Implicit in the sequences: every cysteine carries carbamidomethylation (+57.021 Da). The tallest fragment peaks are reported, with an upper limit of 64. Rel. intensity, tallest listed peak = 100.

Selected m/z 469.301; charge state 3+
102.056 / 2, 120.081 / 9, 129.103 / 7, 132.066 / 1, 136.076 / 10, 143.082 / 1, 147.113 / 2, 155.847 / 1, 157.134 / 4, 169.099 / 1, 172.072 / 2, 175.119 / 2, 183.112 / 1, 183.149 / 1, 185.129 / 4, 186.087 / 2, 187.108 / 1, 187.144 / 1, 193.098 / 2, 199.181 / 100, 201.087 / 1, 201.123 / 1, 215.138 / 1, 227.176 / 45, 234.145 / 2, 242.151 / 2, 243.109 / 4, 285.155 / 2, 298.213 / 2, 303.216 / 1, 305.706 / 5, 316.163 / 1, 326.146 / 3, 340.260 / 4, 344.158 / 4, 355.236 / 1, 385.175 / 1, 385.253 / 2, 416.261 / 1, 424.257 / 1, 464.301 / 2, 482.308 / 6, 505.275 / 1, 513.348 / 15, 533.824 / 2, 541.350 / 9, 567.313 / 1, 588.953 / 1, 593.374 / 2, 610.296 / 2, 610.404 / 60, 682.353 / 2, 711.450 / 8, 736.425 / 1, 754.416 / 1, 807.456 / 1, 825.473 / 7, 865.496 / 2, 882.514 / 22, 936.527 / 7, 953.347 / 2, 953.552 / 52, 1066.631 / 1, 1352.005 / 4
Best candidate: LILIAGNTPPLRK
Certainty: confident
Chemical formula: C65H116N18O16
Calculated mass: 1404.8817 Da
Intensity explained: 80%
Bonds covered: 9 of 12
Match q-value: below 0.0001
Source protein: Ribosomal protein eL8/eL30/eS12/Gadd45 domain-containing protein (BJF96_g7222, A0A2J8F5I0)
Residues: 45-57
Protein's organism: Verticillium dahliae
Residues whose order the peaks leave open: G6-N7, P10-L11
What each peak is: 129.10 is y1-H2O | 147.11 is y1 | 157.13 is internal IA-CO | 172.07 is internal GN | 185.13 is internal IA | 199.18 is a2 | 227.18 is b2 | 242.15 is internal IAG | 243.11 is internal AGN | 298.21 is internal LIA | 303.22 is y2 | 305.71 is y5²⁺ | 340.26 is b3 | 344.16 is internal AGNT | 355.24 is internal LIAG | 464.30 is internal PPLR | 513.35 is y4 | 533.82 is y10²⁺ | 593.37 is y5-NH3 | 610.40 is y5 | 711.45 is y6 | 865.50 is y8-NH3 | 882.51 is y8 | 936.53 is y9-NH3 | 953.55 is y9 | 1066.63 is y10

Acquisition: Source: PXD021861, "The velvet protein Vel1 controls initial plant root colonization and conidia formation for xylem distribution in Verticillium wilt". The sample originates from Verticillium dahliae JR2. The sample: strain: JR2; material: mycelium; medium: potato dextrose medium; time: 72 h growth; extract: GFP-Trap affinity pull-down. Proteins were digested with trypsin. Recorded on Q Exactive HF. Fragments with a clear isotope pattern were recalculated as singly charged ions.